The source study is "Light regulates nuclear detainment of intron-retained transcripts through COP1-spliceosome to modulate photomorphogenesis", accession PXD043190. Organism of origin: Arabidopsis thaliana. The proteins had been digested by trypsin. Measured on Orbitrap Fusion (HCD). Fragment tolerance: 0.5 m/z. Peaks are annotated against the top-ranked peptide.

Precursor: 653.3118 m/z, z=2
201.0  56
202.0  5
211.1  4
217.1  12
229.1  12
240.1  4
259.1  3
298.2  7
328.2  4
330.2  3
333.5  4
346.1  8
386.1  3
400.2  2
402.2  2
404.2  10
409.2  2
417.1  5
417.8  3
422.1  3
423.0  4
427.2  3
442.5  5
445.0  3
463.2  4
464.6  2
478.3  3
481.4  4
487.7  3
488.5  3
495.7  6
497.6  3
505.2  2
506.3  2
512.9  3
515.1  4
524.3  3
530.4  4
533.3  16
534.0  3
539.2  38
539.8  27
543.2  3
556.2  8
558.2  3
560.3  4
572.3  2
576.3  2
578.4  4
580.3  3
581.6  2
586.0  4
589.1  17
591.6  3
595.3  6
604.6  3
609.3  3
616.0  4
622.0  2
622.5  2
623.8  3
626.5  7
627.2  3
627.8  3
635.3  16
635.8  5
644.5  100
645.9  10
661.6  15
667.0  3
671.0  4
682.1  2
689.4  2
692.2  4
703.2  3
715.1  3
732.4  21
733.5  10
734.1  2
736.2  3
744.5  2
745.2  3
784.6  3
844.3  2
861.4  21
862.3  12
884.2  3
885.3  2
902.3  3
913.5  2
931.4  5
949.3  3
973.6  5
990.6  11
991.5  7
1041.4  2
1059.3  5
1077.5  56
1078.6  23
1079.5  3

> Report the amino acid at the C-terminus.
Lysine, symbol K.

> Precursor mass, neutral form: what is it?
It comes to 1304.609 Da, via (m/z − 1.00728) × 2.

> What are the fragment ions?
404.2 = y4; 533.3 = y5; 732.4 = y7; 861.4 = y8; 990.6 = y9; 1077.5 = y10; 539.2 = y10++; 589.1 = y11++; 229.1 = b2; 211.1 = b2-H2O; 298.2 = b3-H2O; 427.2 = b4-H2O; 556.2 = b5-H2O; 201.0 = a2; 644.5 = precursor-H2O++; 733.5 = y7 isotope; 862.3 = y8 isotope; 991.5 = y9 isotope; 1078.6 = y10 isotope

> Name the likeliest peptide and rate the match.
1) EVSEEAKEAGEK [near certain]

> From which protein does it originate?
Protein EARLY-RESPONSIVE TO DEHYDRATION 7, chloroplastic (ERD7, O48832), residues 198 to 209; the same sequence is also encoded elsewhere (other genes: 1).

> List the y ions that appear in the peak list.
y4, y5, y7, y8, y9, y10 and y11.